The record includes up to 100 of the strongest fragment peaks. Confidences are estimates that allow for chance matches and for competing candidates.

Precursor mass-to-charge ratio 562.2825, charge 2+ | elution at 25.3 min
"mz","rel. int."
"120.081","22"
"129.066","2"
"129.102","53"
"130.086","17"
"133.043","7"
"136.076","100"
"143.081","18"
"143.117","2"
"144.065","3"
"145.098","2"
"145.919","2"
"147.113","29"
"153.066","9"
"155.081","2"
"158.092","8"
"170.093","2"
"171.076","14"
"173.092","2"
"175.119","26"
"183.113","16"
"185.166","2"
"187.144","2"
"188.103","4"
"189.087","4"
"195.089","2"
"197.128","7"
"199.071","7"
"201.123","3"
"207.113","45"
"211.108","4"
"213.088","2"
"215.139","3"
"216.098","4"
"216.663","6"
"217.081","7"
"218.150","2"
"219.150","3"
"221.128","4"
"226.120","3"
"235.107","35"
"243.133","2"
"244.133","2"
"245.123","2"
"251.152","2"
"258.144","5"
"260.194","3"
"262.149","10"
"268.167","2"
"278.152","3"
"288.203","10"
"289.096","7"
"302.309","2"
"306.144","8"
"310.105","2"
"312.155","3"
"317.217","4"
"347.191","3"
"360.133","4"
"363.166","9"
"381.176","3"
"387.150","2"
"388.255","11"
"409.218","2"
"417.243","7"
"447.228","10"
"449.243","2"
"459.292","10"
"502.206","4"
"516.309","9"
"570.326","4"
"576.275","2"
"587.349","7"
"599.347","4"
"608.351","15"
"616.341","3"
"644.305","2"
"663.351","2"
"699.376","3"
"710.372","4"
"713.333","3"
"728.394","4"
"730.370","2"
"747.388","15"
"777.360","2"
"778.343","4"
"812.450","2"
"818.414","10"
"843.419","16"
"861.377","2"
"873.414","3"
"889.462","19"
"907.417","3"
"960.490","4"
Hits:
1) YAAAC[Carbamidomethyl]QAAGIK: 99%
Elemental formula: C48H78N14O15S; Theoretical neutral mass: 1122.5492 Da; Mass error: +1.1 ppm; Explained intensity: 54%
Annotation:
- 147.113: y1
- 260.194: y2
- 317.217: y3
- 388.255: y4
- 459.292: y5
- 587.349: y6
- 747.388: y7
- 818.414: y8
- 889.462: y9
- 960.490: y10
- 235.107: b2
- 306.144: b3
- 129.102: y1-18
- 130.086: y1-17
- 570.326: y6-17
- 207.113: a2
- 278.152: a3
- 129.066: int AG
- 143.081: int AA
- 289.096: int C[Carbamidomethyl]Q
- 360.133: int AC[Carbamidomethyl]Q
- 133.043: immonium C(cam)
- 136.076: immonium Y

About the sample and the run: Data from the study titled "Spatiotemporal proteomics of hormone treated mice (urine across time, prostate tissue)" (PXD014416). Taxon: Mus musculus. Sample conditions: material: prostate; treatment: untreated; time: 8 weeks. The digest was prepared with trypsin. Acquired on Q Exactive with HCD.